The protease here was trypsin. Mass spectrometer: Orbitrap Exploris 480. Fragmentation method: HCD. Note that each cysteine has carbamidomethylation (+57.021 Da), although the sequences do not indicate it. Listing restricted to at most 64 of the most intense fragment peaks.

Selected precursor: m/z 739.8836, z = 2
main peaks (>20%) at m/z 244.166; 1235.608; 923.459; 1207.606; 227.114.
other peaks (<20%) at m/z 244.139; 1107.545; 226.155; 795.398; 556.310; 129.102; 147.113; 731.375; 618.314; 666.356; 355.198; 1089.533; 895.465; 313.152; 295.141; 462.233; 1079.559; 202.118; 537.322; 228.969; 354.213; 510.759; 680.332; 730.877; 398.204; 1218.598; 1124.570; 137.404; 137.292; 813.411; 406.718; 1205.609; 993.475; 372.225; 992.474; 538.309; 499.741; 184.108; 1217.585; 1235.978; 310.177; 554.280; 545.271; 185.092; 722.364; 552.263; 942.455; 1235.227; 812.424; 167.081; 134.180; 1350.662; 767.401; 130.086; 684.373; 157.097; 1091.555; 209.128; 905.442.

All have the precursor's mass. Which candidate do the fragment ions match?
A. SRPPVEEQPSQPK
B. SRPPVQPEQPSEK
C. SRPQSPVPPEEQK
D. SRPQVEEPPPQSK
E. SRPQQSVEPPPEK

Select A (SRPPVEEQPSQPK).

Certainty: very high, 99%
Peak identities: 244.166 [y_2], 1235.608 [b_11], 923.459 [b_8], 1207.606 [a_11], 227.114 [b_2-NH3], 244.139 [b_2], 1107.545 [b_10], 226.155 [y_2-H2O], 795.398 [b_7], 556.310 [y_5], 129.102 [y_1-H2O], 147.113 [y_1], 731.375 [precursor-NH3++], 618.314 [b_11++], 666.356 [b_6], 355.198 [y_3-NH3], 1089.533 [b_10-H2O], 895.465 [a_8], 313.152 [int QPS], 295.141 [int QPS-H2O], 462.233 [b_8++], 537.322 [b_5], 354.213 [y_3-H2O], 510.759 [b_9++], 730.877 [precursor-H2O++], 398.204 [b_7++], 813.411 [y_7], 372.225 [y_3], 1217.585 [b_11-H2O], 554.280 [b_10++], 545.271 [b_10-H2O++], 185.092 [int PS], 942.455 [y_8], 167.081 [int PS-H2O], 767.401 [a_7], 130.086 [y_1-NH3], 684.373 [y_6], 157.097 [int PS-CO], 905.442 [b_8-H2O]